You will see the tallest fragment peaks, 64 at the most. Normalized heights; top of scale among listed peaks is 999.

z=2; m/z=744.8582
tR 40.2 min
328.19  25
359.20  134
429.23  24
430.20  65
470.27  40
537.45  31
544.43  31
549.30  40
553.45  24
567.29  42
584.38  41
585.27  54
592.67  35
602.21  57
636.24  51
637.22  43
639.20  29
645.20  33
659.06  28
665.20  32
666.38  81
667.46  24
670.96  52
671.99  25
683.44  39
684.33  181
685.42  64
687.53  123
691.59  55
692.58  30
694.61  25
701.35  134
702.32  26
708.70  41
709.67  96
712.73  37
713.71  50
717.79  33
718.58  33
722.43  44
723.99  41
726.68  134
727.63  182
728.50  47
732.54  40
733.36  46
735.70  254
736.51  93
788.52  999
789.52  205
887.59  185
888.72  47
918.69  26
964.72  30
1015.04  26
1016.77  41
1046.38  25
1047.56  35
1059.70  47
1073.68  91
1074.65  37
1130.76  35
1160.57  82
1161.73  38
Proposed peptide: DGNEGEVPFK(cam)PSR (confidence 0.90)
Monoisotopic mass: 1487.7005 Da
From protein: Aconitate hydratase A (acnA, P63433)
Residues: 73-85
Protein's organism: Staphylococcus aureus
Neutral mass: 1487.702 Da
Order taken from the database: G2-E4, G5-E6, P11-R13
Interpreted peaks: 359.20 y3; 544.43 y4; 585.27 b6-NH3; 602.21 b6; 684.33 b7-NH3; 685.42 b7-NH3 isotope; 687.53 y12^2+; 691.59 y5; 692.58 y5 isotope; 701.35 b7; 702.32 b7 isotope; 735.70 precursor-H2O^2+; 788.52 y6; 789.52 y6 isotope; 887.59 y7; 888.72 y7 isotope; 1073.68 y9; 1074.65 y9 isotope

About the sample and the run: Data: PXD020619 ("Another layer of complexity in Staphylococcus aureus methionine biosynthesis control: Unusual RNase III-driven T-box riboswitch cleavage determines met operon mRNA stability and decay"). Derived from Staphylococcus aureus subsp. aureus str. Newman. Experimental condition: strain: Newman; material: cells; medium: chemically defined medium without methionine; treatment: methionine addition after methionine deprivation; dose: 10 mM methionine; time: 240 min after methionine addition; method: Orbitrap Elite, label-free. Digestion protease: trypsin. The experiment used CID for fragmentation. Fragment tolerance: 0.5 m/z.